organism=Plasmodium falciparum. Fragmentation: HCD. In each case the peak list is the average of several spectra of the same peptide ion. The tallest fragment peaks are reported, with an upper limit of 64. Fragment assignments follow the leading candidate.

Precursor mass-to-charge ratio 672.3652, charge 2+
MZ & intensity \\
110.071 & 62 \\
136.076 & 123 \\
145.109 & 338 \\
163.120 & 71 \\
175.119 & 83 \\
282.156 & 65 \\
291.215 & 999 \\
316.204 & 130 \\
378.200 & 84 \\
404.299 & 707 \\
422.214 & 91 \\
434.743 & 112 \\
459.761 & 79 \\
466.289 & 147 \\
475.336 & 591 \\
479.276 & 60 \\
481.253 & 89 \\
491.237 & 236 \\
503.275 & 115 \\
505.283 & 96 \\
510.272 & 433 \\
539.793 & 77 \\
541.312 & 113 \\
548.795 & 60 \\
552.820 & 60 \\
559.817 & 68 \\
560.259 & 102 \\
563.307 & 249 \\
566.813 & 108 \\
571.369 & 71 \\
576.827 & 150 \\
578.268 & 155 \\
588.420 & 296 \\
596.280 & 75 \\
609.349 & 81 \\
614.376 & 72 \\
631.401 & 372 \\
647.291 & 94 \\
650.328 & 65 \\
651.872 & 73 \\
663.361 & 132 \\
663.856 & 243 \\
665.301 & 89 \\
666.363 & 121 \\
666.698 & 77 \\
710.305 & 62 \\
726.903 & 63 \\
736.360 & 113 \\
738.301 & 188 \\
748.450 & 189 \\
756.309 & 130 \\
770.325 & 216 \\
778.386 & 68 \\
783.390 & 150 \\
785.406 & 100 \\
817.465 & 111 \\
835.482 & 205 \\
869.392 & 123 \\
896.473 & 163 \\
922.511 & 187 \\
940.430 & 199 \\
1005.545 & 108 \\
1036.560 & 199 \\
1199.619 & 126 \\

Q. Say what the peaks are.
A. 291.215 y1 | 404.299 y2 | 475.336 y3 | 588.420 y4 | 748.450 y5 | 835.482 y6 | 922.511 y7 | 1036.560 y8 | 422.214 b2 | 596.280 b4 | 756.309 b5 | 869.392 b6 | 940.430 b7 | 817.465 y6-H2O | 510.272 y8-NH3²⁺ | 491.237 b3-H2O | 578.268 b4-H2O | 738.301 b5-H2O | 481.253 a3 | 663.361 p-H2O²⁺ | 663.856 p-NH3²⁺ | 136.076 Imm-Y | 145.109 intact tag

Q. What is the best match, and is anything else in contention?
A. [iTRAQ4plex]-YNSSC[Carbamidomethyl]LALK[iTRAQ4plex]
Probability: 99%
Could also be: none close

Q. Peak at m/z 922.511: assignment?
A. m/z: 922.511 | Ion: y7 | Description: the last 7 residues (SSCLALK), charge 1+

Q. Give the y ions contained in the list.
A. y1, y2, y3, y4, y5, y6, y7 and y8.